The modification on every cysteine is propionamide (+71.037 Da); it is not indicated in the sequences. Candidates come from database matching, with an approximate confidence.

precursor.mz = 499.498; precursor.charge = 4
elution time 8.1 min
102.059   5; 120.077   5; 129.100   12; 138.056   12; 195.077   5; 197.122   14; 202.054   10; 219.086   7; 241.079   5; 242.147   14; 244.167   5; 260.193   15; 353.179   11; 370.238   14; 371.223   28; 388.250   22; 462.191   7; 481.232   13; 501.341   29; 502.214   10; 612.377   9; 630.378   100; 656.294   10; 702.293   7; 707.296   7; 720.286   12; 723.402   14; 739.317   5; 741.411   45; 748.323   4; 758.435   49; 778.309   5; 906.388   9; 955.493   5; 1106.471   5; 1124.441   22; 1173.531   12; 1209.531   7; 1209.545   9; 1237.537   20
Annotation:
mz,ion
260.19,y2
388.25,y3
501.34,y4
630.38,y5
758.44,y6
462.19,b4
720.29,b6
1124.44,b9
1237.54,b10
129.10,y1-H2O
371.22,y3-NH3
612.38,y5-H2O
741.41,y6-NH3
1173.53,b10-CH4SO
739.32,b12-NH3^2
1209.55,a10
242.15,internal-LQ
502.21,internal-KDEE
Putative peptide: AM[Oxidation]KDEEKM[Oxidation]ELQEIQLK (highly likely, 90%)
Mods: oxidation on M2 and oxidation on M8; Chemical formula: C83H143N21O31S2; Calculated mass: 1993.9700 Da; Share of listed intensity explained: 70%; Cleavages seen: 8 of 15; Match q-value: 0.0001

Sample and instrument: The analysed material came from Dicentrarchus labrax. Sample details: run type: pooled QC. The enzyme used for digestion was trypsin. Instrument for these spectra: TripleTOF 5600.